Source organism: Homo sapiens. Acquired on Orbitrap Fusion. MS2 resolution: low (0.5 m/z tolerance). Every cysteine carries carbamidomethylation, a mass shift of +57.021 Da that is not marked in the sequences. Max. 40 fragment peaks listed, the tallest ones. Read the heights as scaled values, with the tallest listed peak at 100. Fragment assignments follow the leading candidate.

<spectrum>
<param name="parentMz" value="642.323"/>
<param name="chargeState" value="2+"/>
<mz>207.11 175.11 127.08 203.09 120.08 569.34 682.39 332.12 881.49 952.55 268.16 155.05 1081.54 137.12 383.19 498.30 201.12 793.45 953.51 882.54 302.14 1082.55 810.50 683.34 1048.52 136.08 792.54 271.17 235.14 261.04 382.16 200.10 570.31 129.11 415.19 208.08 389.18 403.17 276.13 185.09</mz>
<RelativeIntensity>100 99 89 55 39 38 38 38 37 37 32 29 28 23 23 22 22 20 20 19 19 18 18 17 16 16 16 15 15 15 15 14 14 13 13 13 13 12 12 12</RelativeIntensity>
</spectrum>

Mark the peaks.
y(1) at 155.05 | y(2) at 268.16 | y(3) at 383.19 | y(4) at 498.30 | y(5) at 569.34 | y(6) at 682.39 | y(7) at 810.50 | y(8) at 881.49 | y(9) at 952.55 | y(10) at 1081.54 | b(2) at 203.09 | b(3) at 332.12 | b(4) at 403.17 | y(1)-H2O at 137.12 | y(7)-NH3 at 793.45 | b(2)-H2O at 185.09 | a(2) at 175.11 | y(5) isotope at 570.31 | y(6) isotope at 683.34 | y(8) isotope at 882.54 | y(9) isotope at 953.51 | y(10) isotope at 1082.55

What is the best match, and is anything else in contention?
AMEAAQLADDLK[+8.0142] - high, 99%

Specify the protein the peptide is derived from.
E3 ubiquitin-protein ligase BRE1A (RNF20, Q5VTR2), residues 837 to 848.

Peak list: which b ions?
b2, b3 and b4.

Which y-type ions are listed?
y1, y2, y3, y4, y5, y6, y7, y8, y9 and y10.